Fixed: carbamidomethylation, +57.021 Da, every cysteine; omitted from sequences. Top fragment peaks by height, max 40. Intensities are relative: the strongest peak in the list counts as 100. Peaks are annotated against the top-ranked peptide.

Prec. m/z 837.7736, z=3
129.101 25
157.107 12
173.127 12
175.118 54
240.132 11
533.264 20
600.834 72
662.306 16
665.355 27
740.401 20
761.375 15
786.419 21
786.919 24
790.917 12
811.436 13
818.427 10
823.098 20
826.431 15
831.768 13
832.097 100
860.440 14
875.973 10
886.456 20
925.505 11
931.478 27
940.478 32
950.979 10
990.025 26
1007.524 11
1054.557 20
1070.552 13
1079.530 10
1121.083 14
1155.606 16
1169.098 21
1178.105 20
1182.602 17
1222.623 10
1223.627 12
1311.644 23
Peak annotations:
- 175.12: y1
- 533.26: y4
- 662.31: y5
- 761.38: y6
- 860.44: y7
- 931.48: y8
- 600.83: y10^2
- 665.36: y11^2
- 786.42: y13^2
- 886.46: y15^2
- 950.98: y16^2
- 1007.52: y17^2
- 1121.08: y19^2
- 1178.11: y20^2
- 740.40: b6
- 811.44: b7
- 940.48: b8
- 1182.60: b10
- 1311.64: b11
- 790.92: b13^2
- 826.43: b14^2
- 875.97: b15^2
- 925.51: b16^2
- 990.03: b17^2
- 1169.10: b20^2
- 157.11: y1-H2O
- 1070.55: y9-NH3
- 831.77: precursor-H2O^3
- 832.10: precursor-NH3^3
- 786.92: y13^2 isotope
Top candidate: RNNLLQ[Deamidated]AELEELRAVVEQTER (98%)
Modifications: deamidation on Q6
Formula: C105H179N33O38
Precursor mass error: -3.9 ppm
Bonds covered: 15 of 20
Observed mass: 2510.299 Da

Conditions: Sample source (organism): Homo sapiens. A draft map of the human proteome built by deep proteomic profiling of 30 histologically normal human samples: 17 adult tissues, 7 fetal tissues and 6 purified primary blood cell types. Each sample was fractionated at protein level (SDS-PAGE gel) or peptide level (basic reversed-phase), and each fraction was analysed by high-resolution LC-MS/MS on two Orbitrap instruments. Proteolysis: trypsin. Fragmentation was done with HCD.